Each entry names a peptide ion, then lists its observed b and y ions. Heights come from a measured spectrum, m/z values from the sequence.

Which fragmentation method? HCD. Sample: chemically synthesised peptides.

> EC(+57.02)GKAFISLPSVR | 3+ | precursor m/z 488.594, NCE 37
175.119	170	y1
229.640	210	y4++
274.187	40	y2
290.081	10	b2
361.219	170	y3
458.272	999	y4
546.234	30	b5
571.356	90	y5
658.388	300	y6
693.302	40	b6
771.472	40	y7
918.541	10	y8
989.578	30	y9

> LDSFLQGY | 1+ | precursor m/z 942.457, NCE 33
182.081	420	y1
229.118	430	b2
239.103	70	y2
316.150	809	b3
367.161	320	y3
463.219	999	b4
480.245	120	y4
576.303	240	b5
704.361	70	b6
761.383	50	b7

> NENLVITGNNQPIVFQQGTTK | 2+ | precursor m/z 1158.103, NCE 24
244.093	187	b2
349.208	62	y3
358.136	312	b3
406.230	375	y4
471.220	687	b4
534.288	250	y5
570.288	687	b5
662.347	312	y6
683.372	375	b6
784.420	250	b7
809.415	812	y7
908.484	500	y8
955.484	125	b9
1069.527	62	b10
1118.620	999	y10
1197.586	312	b11
1246.679	187	y11
1360.722	125	y12
1407.723	62	b13
1474.765	62	y13
1506.791	125	b14
1531.786	437	y14
1632.834	874	y15
1745.918	500	y16
1844.986	125	y17

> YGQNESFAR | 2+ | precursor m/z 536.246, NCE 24
175.119	140	y1
221.092	250	b2
246.156	220	y2
349.151	310	b3
393.224	240	y3
426.204	500	y7++
454.715	110	y8++
463.194	100	b4
480.257	759	y4
592.236	110	b5
609.299	380	y5
679.268	20	b6
723.342	999	y6
826.337	10	b7
851.401	230	y7
897.374	20	b8
908.422	639	y8

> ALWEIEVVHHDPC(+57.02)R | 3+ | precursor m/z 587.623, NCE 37
175.119	100	y1
185.128	60	b2
342.648	60	y5++
371.208	20	b3
411.177	140	y6++
432.202	999	y3
460.711	40	y7++
500.250	30	b4
510.246	50	y8++
547.229	100	y4
574.767	70	y9++
631.309	130	y10++
684.288	240	y5
695.830	80	y11++
788.870	60	y12++
821.347	240	y6
920.416	130	y7
1019.484	70	y8
1148.527	50	y9
1261.611	20	y10

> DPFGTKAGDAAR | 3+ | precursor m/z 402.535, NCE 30
175.119	130	y1
213.087	190	b2
245.124	40	y5++
246.156	60	y2
317.193	350	y3
344.690	300	y7++
360.155	30	b3
395.214	120	y8++
423.725	689	y9++
432.220	110	y4
489.242	639	y5
497.259	769	y10++
545.786	40	y11++
560.279	999	y6
688.374	170	y7
789.421	40	y8
846.443	40	y9

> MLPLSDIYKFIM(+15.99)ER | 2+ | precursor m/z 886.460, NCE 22
175.119	30	y1
245.132	30	b2
342.185	20	b3
451.197	20	y3
542.301	20	b5
564.281	20	y4
657.328	20	b6
659.329	40	y10++
711.349	50	y5
764.397	999	y12++
770.412	30	b7
820.939	30	y13++
839.444	40	y6
933.475	20	b8
1002.508	60	y7
1061.570	20	b9
1115.592	30	y8
1208.638	20	b10
1230.619	30	y9
1317.651	30	y10
1527.788	50	y12